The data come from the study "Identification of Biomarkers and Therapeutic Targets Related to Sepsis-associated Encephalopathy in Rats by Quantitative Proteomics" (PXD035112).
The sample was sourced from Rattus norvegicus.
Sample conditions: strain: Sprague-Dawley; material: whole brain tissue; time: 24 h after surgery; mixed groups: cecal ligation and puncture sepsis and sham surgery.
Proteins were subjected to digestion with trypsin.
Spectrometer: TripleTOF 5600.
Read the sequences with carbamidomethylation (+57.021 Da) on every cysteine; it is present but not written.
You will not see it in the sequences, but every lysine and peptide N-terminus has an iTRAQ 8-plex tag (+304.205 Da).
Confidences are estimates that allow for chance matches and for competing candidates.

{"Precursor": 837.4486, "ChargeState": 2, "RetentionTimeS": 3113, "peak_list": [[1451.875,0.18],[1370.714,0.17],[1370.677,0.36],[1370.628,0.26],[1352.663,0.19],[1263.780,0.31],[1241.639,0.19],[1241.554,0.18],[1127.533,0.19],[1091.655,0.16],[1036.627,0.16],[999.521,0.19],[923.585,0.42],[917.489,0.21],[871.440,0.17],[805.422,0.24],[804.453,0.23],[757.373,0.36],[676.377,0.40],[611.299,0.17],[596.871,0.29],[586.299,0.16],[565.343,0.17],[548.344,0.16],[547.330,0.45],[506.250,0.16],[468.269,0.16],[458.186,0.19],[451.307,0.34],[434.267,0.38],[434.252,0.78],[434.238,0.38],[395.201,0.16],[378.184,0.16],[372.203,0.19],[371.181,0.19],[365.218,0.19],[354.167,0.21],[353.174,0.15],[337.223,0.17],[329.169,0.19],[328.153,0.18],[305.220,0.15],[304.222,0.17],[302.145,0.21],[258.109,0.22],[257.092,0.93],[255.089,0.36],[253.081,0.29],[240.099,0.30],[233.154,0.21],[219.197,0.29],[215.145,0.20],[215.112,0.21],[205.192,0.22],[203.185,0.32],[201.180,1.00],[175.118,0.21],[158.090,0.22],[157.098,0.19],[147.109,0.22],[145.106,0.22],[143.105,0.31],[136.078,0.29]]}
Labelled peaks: 175.118 -> y(1), 395.201 -> y(3), 757.373 -> y(6), 1127.533 -> y(9), 434.252 -> b(1), 547.330 -> b(2), 676.377 -> b(3), 804.453 -> b(4), 158.090 -> y(1)-17, 215.112 -> y(2)-17, 378.184 -> y(3)-17, 136.078 -> imm(Y)
Candidate: ELEQLFSQYGR, 99%
PTMs: only the fixed ones; Formula: C68[13C]7H116N19[15N]O23; Precursor error: +5.9 ppm; Intensity explained: 22%; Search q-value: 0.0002; Precursor neutral mass: 1672.883 Da